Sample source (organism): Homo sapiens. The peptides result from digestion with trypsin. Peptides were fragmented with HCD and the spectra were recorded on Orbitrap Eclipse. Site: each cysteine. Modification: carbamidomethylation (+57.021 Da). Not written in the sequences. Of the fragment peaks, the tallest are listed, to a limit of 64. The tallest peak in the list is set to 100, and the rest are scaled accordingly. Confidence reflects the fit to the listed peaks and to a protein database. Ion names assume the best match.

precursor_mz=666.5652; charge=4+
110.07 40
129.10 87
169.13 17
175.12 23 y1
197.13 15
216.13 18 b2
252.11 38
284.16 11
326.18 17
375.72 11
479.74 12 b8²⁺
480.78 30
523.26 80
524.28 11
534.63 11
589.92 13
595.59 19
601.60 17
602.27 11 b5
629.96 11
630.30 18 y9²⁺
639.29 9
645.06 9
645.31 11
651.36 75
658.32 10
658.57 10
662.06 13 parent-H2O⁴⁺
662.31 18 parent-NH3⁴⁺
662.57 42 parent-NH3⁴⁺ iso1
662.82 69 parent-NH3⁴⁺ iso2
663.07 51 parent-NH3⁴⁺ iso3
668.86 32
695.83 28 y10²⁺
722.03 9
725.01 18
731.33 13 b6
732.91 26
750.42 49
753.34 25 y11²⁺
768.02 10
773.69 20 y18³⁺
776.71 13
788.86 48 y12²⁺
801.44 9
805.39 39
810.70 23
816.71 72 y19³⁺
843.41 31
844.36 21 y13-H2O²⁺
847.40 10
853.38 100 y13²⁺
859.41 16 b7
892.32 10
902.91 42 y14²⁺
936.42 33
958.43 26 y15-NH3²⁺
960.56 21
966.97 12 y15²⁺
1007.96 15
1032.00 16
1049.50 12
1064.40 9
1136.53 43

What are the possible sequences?
SKEEQEKVEADMIQQREEWDR (confidence 99%)

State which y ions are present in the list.
y1, y9, y10, y11, y12, y13, y14, y15, y18 and y19.

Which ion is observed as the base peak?
The ion y13²⁺ gives the peak at m/z 853.38; it corresponds to the last 13 residues (EADMIQQREEWDR), charge 2+.

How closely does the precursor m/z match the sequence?
Compared with the calculated m/z (666.5646), the error amounts to +0.9 ppm.